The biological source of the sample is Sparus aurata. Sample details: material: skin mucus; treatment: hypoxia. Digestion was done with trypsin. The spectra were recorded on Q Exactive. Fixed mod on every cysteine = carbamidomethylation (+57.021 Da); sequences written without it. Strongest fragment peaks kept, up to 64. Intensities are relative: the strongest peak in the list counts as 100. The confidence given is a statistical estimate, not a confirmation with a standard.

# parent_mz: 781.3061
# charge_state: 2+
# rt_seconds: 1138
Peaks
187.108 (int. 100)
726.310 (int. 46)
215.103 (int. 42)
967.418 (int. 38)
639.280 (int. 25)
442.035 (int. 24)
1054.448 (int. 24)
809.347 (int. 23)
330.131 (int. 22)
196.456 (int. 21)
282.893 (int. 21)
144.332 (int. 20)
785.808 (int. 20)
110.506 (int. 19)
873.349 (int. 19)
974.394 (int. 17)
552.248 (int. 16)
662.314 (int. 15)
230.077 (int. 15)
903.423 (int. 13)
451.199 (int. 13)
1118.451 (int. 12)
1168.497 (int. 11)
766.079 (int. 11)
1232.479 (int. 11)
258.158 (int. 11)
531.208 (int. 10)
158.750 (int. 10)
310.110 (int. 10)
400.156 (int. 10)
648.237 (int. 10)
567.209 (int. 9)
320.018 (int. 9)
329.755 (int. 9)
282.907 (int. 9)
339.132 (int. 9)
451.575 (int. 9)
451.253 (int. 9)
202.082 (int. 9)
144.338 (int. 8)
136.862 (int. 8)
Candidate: DVDNSGTM[Oxidation]SSTEM[Oxidation]R - 99%
Modifications: oxidation on M8 and oxidation on M13
Calculated monoisotopic mass: 1560.6032 Da
Precursor mass error: -3.6 ppm
Bond coverage: 10 of 13
Taxon: Sparus aurata
Neutral mass: 1560.598 Da
Order taken from the database: D1-V2, E12-R14
Annotated peaks:
| m/z | ion |
|---|---|
| 187.108 | a2 |
| 726.310 | y6 |
| 215.103 | b2 |
| 967.418 | y9-CH4SO |
| 639.280 | y5 |
| 1054.448 | y10-CH4SO |
| 809.347 | y7-CH4SO |
| 330.131 | b3 |
| 873.349 | y7 |
| 974.394 | y8 |
| 552.248 | y4 |
| 662.314 | y6-CH4SO |
| 230.077 | int(DN) |
| 451.199 | y3 |
| 1118.451 | y10 |
| 1168.497 | y11-CH4SO |
| 258.158 | y2-CH4SO |
| 531.208 | b5 |
| 202.082 | int(NS) |